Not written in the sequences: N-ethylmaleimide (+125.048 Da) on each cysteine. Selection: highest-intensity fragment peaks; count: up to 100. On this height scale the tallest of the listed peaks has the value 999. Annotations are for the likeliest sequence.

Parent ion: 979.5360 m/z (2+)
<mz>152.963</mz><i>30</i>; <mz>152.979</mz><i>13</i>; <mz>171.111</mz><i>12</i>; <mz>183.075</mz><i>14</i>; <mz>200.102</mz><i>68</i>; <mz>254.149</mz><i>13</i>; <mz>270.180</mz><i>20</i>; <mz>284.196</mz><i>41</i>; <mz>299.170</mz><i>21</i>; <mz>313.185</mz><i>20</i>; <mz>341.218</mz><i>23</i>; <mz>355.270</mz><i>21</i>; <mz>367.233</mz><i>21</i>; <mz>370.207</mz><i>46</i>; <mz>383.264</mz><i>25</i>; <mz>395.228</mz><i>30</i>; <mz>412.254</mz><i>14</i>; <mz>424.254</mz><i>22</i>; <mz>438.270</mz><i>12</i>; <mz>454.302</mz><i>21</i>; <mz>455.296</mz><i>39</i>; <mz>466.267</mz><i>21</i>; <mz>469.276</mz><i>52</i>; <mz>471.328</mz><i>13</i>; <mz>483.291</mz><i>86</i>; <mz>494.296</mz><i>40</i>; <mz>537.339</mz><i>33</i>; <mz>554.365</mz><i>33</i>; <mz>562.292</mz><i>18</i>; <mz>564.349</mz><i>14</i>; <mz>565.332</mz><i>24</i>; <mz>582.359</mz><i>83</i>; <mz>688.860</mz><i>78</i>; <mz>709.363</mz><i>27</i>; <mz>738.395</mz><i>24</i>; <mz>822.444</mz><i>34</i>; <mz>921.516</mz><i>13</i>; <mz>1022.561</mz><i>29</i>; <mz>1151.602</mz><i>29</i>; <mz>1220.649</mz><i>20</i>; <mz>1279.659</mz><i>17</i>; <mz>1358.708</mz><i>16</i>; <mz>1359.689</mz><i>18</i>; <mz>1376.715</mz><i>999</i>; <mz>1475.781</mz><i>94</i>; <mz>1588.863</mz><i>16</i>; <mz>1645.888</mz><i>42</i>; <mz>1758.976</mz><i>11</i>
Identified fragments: 562.292: y5 | 709.363: y6 | 822.444: y7 | 921.516: y8 | 1022.561: y9 | 1151.602: y10 | 1279.659: y11 | 1376.715: y12 | 688.860: y12++ | 1475.781: y13 | 738.395: y13++ | 1588.863: y14 | 1645.888: y15 | 1758.976: y16 | 200.102: b2 | 313.185: b3 | 370.207: b4 | 483.291: b5 | 582.359: b6 | 1358.708: y12-H2O | 1359.689: y12-NH3 | 183.075: b2-NH3 | 466.267: b5-NH3 | 564.349: b6-H2O | 565.332: b6-NH3 | 455.296: a5 | 554.365: a6 | 171.111: internal IG | 270.180: internal GLV | 284.196: internal IGL | 299.170: internal QIG | 367.233: internal GLVP | 383.264: internal IGLV | 412.254: internal QIGL | 438.270: internal LVPQ
Possible identities:
1) AQIGLVPQETVLFNSSVR	0.99
Modified residues: none; Bond coverage: 12 of 17; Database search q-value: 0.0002

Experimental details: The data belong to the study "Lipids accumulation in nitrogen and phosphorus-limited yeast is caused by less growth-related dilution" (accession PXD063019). Species listed for the study: Yarrowia lipolytica and Rhodotorula toruloides. The sample: strain: IFO0880; material: cells; method: label-free data-dependent acquisition, Orbitrap Fusion Lumos. Digestion: trypsin. The peptide ions were fragmented by HCD.